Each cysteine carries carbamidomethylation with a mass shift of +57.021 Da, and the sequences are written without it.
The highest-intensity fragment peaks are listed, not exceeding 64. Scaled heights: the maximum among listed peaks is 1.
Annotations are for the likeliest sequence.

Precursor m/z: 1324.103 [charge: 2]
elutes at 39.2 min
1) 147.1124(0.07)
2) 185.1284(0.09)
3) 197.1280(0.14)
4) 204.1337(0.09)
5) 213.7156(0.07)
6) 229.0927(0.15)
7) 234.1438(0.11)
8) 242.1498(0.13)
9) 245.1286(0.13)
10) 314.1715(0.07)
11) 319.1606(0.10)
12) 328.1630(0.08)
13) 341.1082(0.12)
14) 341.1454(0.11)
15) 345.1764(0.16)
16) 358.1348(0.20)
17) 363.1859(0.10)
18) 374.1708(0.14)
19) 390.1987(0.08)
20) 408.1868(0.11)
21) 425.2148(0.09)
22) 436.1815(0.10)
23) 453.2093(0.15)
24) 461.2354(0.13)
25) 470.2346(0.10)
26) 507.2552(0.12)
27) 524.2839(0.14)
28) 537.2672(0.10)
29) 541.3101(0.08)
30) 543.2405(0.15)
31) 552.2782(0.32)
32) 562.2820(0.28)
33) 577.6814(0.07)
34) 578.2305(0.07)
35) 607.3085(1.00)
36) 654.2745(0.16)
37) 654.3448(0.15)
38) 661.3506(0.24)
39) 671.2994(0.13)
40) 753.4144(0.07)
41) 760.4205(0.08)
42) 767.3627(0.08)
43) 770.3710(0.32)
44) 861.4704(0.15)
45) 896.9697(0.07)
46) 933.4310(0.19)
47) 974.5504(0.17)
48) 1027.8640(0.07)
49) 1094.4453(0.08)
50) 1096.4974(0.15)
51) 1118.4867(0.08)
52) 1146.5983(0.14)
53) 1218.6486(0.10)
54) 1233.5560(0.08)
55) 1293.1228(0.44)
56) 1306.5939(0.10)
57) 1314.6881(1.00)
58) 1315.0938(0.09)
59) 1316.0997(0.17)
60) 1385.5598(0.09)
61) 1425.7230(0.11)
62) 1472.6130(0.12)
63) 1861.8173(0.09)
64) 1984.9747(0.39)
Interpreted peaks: 607.3085: y5; 770.3710: y6; 552.2782: b5-NH3; 933.4310: y7; 345.1764: y3-H2O; 453.2093: b4-NH3; 1096.4974: y8; 374.1708: int PFE; 242.1498: b2; 234.1438: y2; 470.2346: b4; 363.1859: y3; 1315.0938: precursor-H2O 2+; 328.1630: int NNV; 1233.5560: y9; 767.3627: b8-NH3; 147.1124: y1; 578.2305: int NHYY
Candidates, best first:
  QLNNVSGASSLNDNHYYYPFESK (90%)
Formula: C117H167N31O40; Calculated mass: 2646.1987 Da; Explained intensity: 32%; Measured neutral mass: 2646.191 Da; Stretches of unproven order: Q1-L2, V5-N14, P19-F20

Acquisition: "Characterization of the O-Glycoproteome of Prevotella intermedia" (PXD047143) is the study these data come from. This sample is of Prevotella intermedia ATCC 25611 = DSM 20706 origin. Conditions of this sample: strain: ATCC 25611. The digestion used trypsin. Source instrument: Orbitrap Fusion Lumos.